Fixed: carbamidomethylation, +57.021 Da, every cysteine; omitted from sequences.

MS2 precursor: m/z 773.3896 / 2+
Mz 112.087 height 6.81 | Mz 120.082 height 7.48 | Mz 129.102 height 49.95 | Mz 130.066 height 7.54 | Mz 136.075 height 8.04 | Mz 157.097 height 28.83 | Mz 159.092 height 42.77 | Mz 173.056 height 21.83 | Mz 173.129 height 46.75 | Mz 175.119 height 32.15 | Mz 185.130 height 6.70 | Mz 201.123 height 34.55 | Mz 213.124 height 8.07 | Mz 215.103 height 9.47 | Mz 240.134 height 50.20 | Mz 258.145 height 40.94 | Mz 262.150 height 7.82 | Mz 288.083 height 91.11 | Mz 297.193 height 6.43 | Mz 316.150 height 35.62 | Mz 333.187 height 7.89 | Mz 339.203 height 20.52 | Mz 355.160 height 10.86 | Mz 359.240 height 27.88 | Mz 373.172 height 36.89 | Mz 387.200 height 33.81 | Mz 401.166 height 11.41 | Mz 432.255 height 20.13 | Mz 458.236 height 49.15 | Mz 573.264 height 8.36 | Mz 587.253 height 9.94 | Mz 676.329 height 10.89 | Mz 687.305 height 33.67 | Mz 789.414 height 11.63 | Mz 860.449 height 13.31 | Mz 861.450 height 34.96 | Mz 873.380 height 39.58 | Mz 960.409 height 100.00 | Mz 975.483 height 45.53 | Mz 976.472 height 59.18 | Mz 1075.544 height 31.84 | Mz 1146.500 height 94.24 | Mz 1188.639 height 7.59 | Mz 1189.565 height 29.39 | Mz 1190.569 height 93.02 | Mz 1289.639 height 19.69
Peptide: GVTVDVDALEDVASR
Confidence: 0.99
PTMs: none | Elemental formula: C64H108N18O26 | Bond coverage: 11 of 14 | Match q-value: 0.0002 | Observed mass: 1544.765 Da | Order not shown by the fragments: G1-V2, D5-V6, E10-D11
Peak assignments: 175.119 -> y1+ +R; 262.150 -> y2+ +S; 333.187 -> y3+ +A; 432.255 -> y4+ +V; 676.329 -> y6+ +ED; 789.414 -> y7+ +L; 860.449 -> y8+ +A; 975.483 -> y9+ +D; 1189.565 -> y11+ +DV; 157.097 -> b2+ +GV; 258.145 -> b3+ +T; 240.134 -> b3-H2O+; 339.203 -> b4-H2O+; 129.102 -> a2+; 316.150 -> internal-TVD; 373.172 -> internal-DVAS; 112.087 -> imm. R-NH3
Looks chimeric with: GDDIWSWNDAPRD, 2+, precursor 773.83. Ions: 173.056 -> b2+; 288.083 -> b3+; 387.200 -> y3+; 401.166 -> b4+; 458.236 -> y4+; 573.264 -> y5+; 687.305 -> y6+; 873.380 -> y7+; 960.409 -> y8+; 1146.500 -> y9+

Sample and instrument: Sample species: Microbacterium sp. Sample conditions: strain: HG3. The protease used was trypsin. Note that the instrument was Q Exactive HF.